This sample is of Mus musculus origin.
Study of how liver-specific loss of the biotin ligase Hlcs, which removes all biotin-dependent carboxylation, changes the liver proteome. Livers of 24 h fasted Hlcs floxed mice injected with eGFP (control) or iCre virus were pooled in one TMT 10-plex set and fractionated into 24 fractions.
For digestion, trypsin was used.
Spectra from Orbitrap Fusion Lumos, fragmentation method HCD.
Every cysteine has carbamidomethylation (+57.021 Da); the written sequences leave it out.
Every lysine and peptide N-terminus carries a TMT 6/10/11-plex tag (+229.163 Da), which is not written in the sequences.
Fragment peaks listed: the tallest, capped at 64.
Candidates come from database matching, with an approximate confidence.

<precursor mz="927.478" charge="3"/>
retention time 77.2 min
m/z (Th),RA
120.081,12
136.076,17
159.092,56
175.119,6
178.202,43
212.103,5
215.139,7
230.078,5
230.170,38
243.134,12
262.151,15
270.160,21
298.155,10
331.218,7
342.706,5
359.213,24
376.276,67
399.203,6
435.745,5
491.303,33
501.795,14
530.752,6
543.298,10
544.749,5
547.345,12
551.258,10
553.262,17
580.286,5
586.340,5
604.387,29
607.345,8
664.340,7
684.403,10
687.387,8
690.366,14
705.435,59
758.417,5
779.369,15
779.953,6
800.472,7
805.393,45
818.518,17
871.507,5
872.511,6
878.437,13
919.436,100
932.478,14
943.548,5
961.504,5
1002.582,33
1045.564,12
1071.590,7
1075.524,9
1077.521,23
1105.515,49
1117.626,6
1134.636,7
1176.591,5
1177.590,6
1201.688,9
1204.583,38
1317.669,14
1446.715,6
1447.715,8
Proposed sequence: EPSFDNWVIEEANW(ox)LTLDK (prob. 75%) / anything else (prob. 25%)
Fragment matches: imm F 120.081, imm W 159.092, LT internal 215.139, DN internal 230.078, whole tag 230.170, IE internal 243.134, a1 331.218, b1 359.213, y1 376.276, y2 491.303, y6-18(2+) 501.795, b3 543.298, y3 604.387, b4 690.366, y4 705.435, b5 805.393, y5 818.518, b6 919.436, y6-18 1002.582, a7 1077.521, b7 1105.515, y7 1134.636, a8 1176.591, a8 M+1 1177.590, b8 1204.583, b9 1317.669, b10 1446.715, b10 M+1 1447.715